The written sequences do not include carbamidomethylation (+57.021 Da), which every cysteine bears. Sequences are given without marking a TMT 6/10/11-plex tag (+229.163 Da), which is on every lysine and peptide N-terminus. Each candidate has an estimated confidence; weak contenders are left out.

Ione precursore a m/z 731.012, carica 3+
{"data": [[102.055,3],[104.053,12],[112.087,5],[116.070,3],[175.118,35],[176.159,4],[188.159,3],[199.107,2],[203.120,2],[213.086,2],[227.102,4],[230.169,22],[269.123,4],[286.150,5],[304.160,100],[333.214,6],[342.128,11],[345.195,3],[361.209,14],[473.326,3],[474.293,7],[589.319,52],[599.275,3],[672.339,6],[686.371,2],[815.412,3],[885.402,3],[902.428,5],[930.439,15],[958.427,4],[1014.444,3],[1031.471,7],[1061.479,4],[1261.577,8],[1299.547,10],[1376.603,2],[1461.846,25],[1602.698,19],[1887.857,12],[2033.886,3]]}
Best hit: MLDPEDMVETERPDER, probability 99%
Mods: only the fixed ones
From protein: Alpha actinin (NEMVEDRAFT_v1g206855, A7S4X0)
Protein positions: 217-232
Observed mass: 2190.014 Da
Order not fixed by the main ion series: T10-E11, R12-D14
Peak annotations:
175.118,y1
304.160,y2
672.339,y5
902.428,y7
1031.471,y8
1261.577,y10
1376.603,y11
1602.698,y13
361.209,b1
474.293,b2
589.319,b3
686.371,b4
815.412,b5
930.439,b6
1061.479,b7
1887.857,b14
286.150,y2-H2O
885.402,y7-NH3
1014.444,y8-NH3
333.214,a1
199.107,internal PE-CO
213.086,internal DP
227.102,internal PE
342.128,internal DPE
102.055,imm(E)
104.053,imm(M)
112.087,imm(R-NH3)
230.169,cleaved tag

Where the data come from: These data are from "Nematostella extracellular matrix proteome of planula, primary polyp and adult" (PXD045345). The sample material stems from Nematostella vectensis. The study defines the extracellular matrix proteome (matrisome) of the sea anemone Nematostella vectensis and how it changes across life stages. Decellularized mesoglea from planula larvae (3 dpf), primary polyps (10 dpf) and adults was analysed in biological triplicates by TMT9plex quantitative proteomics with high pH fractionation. Recorded for this sample: material: decellularized mesoglea (extracellular matrix). Cleaved with trypsin. Tandem mass spectra were obtained on Q Exactive.